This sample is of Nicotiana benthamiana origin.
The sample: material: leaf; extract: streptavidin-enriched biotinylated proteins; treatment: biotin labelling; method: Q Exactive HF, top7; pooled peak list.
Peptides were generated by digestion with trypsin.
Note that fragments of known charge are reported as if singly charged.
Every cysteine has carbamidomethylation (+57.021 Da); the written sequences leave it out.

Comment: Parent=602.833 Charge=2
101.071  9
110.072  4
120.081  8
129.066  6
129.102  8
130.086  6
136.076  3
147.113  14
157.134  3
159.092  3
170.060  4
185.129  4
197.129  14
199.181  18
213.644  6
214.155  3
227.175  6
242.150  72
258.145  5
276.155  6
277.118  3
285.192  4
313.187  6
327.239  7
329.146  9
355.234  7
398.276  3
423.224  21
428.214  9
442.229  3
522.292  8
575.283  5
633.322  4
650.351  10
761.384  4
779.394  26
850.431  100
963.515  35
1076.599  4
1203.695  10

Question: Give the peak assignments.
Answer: 147.113 (y1 +K) | 276.155 (y2 +E) | 423.224 (y3 +F) | 522.292 (y4 +V) | 650.351 (y5 +Q) | 779.394 (y6 +E) | 850.431 (y7 +A) | 963.515 (y8 +I) | 1076.599 (y9 +L) | 129.066 (b2 +GA) | 242.150 (b3 +L) | 355.234 (b4 +I) | 129.102 (y1-H2O) | 130.086 (y1-NH3) | 258.145 (y2-H2O) | 633.322 (y5-NH3) | 761.384 (y6-H2O) | 101.071 (a2) | 214.155 (a3) | 327.239 (a4) | 157.134 (AL-CO internal) | 185.129 (AL internal) | 199.181 (LI-CO internal) | 227.175 (LI internal) | 277.118 (FE internal) | 329.146 (AEQ internal) | 428.214 (AEQV internal) | 442.229 (IAEQ internal) | 120.081 (immonium F)

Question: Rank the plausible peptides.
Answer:
1. GALIAEQVFEK, probability 99%

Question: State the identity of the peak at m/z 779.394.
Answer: Ion: y6. m/z: 779.394. Corresponds to the last 6 residues (EQVFEK), charge 1+.

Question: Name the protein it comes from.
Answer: Probable cytosine deaminase (LOC104237076, A0A1U7XSI4, Nicotiana sylvestris), residues 168 to 178; the same sequence is also encoded elsewhere (other genes: 1).

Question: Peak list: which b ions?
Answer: b2, b3 and b4.

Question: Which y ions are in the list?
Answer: y1, y2, y3, y4, y5, y6, y7, y8 and y9.